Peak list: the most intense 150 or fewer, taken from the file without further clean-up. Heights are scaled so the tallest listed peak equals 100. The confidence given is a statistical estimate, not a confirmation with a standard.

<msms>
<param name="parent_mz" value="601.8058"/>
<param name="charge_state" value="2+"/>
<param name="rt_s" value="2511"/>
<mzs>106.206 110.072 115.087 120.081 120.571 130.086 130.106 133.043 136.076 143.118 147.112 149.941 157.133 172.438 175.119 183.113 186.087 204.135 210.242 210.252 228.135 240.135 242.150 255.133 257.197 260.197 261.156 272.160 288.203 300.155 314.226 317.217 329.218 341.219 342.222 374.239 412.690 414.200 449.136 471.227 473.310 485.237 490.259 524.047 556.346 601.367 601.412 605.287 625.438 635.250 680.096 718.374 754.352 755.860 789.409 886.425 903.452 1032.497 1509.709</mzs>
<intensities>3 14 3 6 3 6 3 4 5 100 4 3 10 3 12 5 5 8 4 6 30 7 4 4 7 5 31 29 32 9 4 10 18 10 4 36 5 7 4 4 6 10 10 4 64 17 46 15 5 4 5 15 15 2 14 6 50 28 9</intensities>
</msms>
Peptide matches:
- [Carbamidomethyl]-LENALDSDIR 0.80
Precursor neutral mass: 1201.597 Da
Peak assignments: 143.12 [a1]; 175.12 [y1]; 186.09 [internal NA]; 272.16 [a2]; 288.20 [y2]; 300.16 [b2]; 414.20 [b3]; 485.24 [b4]; 490.26 [y4]; 605.29 [y5]; 718.37 [y6]; 789.41 [y7]; 886.43 [y8-NH3]; 903.45 [y8]; 1032.50 [y9]

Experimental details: Organism: Apis mellifera. Recorded for this sample: material: crude venom. Protease for the digest: trypsin. Data acquired on Q Exactive HF-X.